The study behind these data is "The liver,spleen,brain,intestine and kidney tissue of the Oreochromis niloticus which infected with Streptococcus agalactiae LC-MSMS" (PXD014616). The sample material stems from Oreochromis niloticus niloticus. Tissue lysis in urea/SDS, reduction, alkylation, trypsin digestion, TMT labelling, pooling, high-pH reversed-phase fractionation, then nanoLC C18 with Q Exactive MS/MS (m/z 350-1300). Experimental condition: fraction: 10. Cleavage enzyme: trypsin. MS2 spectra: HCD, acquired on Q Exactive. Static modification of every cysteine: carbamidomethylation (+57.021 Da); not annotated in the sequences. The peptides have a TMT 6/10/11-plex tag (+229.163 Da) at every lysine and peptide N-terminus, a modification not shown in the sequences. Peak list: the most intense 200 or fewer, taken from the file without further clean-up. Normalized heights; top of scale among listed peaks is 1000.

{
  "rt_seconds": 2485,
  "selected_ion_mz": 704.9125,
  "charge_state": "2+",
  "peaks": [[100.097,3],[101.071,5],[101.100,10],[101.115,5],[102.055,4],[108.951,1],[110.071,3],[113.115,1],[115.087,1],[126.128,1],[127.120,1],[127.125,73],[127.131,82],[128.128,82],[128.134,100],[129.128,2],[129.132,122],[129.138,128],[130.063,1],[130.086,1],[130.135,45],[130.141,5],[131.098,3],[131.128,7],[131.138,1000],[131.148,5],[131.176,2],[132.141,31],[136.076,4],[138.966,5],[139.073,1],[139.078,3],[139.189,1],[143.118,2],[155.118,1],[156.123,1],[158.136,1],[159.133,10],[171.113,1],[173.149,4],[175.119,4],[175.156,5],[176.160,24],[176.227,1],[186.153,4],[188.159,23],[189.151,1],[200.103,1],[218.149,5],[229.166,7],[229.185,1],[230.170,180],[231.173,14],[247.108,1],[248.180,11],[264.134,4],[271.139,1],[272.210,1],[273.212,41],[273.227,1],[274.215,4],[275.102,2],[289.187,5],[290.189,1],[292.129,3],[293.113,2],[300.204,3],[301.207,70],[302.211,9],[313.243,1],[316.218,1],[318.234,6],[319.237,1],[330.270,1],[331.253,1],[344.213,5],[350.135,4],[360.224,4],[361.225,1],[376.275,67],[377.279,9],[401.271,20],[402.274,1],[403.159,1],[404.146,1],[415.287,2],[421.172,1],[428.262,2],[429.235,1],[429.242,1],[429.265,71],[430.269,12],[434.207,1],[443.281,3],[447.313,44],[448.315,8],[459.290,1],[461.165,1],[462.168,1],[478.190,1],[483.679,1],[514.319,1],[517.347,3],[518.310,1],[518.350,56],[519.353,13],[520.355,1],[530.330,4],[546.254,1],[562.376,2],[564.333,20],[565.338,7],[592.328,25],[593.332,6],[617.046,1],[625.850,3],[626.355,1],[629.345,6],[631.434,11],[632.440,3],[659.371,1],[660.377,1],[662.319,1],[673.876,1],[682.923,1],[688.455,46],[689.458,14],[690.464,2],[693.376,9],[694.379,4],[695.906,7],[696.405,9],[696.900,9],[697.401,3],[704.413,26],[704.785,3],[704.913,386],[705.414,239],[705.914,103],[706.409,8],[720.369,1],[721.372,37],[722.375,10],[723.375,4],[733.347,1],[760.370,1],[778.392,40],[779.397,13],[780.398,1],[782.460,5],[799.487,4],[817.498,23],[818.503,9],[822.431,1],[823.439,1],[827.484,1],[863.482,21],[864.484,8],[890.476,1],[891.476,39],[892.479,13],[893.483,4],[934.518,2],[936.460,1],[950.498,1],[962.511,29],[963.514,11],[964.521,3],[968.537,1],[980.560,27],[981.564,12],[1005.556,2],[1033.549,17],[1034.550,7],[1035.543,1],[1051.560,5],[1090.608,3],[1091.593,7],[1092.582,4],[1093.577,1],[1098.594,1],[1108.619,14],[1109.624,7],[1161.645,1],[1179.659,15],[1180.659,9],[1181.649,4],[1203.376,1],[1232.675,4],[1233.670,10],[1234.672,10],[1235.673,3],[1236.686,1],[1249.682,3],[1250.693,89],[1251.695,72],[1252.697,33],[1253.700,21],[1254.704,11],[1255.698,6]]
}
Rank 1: AQYEGIAAK, probability 99%
PTMs: only the fixed ones; Elemental formula: C58[13C]8H107N13[15N]2O18; Error: -1.6 ppm; Explained intensity: 86%; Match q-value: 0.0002; Species: Oreochromis niloticus; Order taken from the database: none
Annotated peaks:
101.071  imm Q
102.055  imm E
126.128  tag reporter
127.120  tag reporter
127.125  tag reporter
127.131  tag reporter
128.128  tag reporter
128.134  tag reporter
129.128  tag reporter
129.132  tag reporter
129.138  tag reporter
130.135  tag reporter
130.141  tag reporter
131.138  tag reporter
131.148  tag reporter
132.141  tag reporter iso1
136.076  imm Y
143.118  int GI-CO
171.113  int GI
230.170  intact tag
231.173  intact tag iso1
264.134  int QY-CO
273.212  a1
274.215  a1 iso1
275.102  int YE-H2O
292.129  int QY
293.113  int YE
301.207  b1
302.211  b1 iso1
316.218  y4²⁺
350.135  int YEG
376.275  y1
377.279  y1 iso1
401.271  a2
402.274  a2 iso1
403.159  int QYE-H2O
421.172  int QYE
429.265  b2
430.269  b2 iso1
447.313  y2
448.315  y2 iso1
478.190  int QYEG
518.350  y3
519.353  y3 iso1
520.355  y3 iso2
564.333  a3
565.338  a3 iso1
592.328  b3
593.332  b3 iso1
631.434  y4
632.440  y4 iso1
688.455  y5
689.458  y5 iso1
690.464  y5 iso2
693.376  a4
694.379  a4 iso1
695.906  parent-H2O²⁺
696.405  parent-NH3²⁺
696.900  parent-NH3²⁺ iso1
697.401  parent-NH3²⁺ iso2
704.913  parent²⁺
705.414  parent²⁺ iso1
705.914  parent²⁺ iso2
721.372  b4
722.375  b4 iso1
723.375  b4 iso2
778.392  b5
779.397  b5 iso1
780.398  b5 iso2
799.487  y6-H2O
817.498  y6
818.503  y6 iso1
863.482  a6
864.484  a6 iso1
891.476  b6
892.479  b6 iso1
893.483  b6 iso2
934.518  a7
962.511  b7
963.514  b7 iso1
964.521  b7 iso2
980.560  y7
981.564  y7 iso1
1005.556  a8
1033.549  b8
1034.550  b8 iso1
1090.608  y8-H2O
1091.593  y8-NH3
1108.619  y8
1109.624  y8 iso1